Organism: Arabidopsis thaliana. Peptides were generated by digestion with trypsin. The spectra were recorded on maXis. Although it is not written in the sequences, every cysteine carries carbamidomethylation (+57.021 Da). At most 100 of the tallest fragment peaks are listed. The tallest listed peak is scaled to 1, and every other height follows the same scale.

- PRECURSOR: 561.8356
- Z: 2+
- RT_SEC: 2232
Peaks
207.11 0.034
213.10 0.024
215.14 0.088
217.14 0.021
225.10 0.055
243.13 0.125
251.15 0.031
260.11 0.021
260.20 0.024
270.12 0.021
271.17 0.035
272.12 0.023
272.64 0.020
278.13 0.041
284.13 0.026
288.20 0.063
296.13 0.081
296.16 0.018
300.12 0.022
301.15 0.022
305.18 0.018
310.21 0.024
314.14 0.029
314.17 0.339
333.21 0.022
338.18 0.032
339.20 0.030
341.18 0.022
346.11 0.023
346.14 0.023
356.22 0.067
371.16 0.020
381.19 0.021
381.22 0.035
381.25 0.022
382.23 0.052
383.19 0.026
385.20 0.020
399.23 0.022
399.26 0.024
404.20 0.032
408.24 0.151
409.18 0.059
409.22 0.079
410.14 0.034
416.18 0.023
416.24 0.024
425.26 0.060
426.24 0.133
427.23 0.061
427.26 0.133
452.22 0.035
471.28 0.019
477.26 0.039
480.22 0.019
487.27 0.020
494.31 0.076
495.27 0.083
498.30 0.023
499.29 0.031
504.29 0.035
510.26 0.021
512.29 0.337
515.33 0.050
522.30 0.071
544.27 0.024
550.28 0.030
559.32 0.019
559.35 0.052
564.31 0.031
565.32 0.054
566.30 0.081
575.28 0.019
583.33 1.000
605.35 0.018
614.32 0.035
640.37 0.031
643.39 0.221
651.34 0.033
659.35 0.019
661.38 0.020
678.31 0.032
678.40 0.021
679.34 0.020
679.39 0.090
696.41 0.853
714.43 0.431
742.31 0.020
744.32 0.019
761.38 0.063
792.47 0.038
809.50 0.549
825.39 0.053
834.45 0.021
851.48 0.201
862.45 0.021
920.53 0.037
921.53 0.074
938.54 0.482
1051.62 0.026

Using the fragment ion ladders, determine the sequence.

From precursor m/z 561.8356 and charge 2+, the neutral mass comes to 1121.657 Da.

Stepping through the y ions from the C-terminus, beginning from water plus a proton (19.018):
y2 288.20: +269.18 = a mass that would fit L/I + R
y3 425.26: +137.06 = H
y4 512.29: +87.03 = S
y5 583.33: +71.04 = A
y6 696.41: +113.08 = L/I
y7 809.50: +113.09 = L/I
y8 938.54: +129.04 = E
y9 1051.62: +113.08 = L/I
Interval from the last y ion to the full peptide (MH+): 71.04 = A

The b ions, taken from the N-terminus, build up from a proton (1.007):
b(n) 314.17: +313.16 = residues left unassigned
b(n) 427.26: +113.09 = L/I

Partial sequence: ALELLASH(269.18 Da). Leu and Ile weigh the same, so both are written L.

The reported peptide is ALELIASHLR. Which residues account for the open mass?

LR weighs 269.185, for the gap of 269.18.
Whole peptide: calculated 1121.656 Da, measured 1121.657.

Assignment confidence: 0.99
Fragment ions: 215.14 internal-LE-CO; 225.10 internal-SH; 243.13 internal-LE; 251.15 internal-HL; 271.17 y2-NH3; 278.13 internal-ASH-H2O; 288.20 y2; 296.13 internal-ASH; 296.16 b3-H2O; 314.17 b3; 338.18 internal-SHL; 356.22 internal-LEL; 399.26 a4; 408.24 y3-NH3; 409.22 internal-IASH; 425.26 y3; 427.26 b4; 495.27 y4-NH3; 512.29 y4; 565.32 y5-H2O; 566.30 y5-NH3; 583.33 y5; 678.40 y6-H2O; 679.39 y6-NH3; 696.41 y6; 792.47 y7-NH3; 809.50 y7; 920.53 y8-H2O; 938.54 y8; 1051.62 y9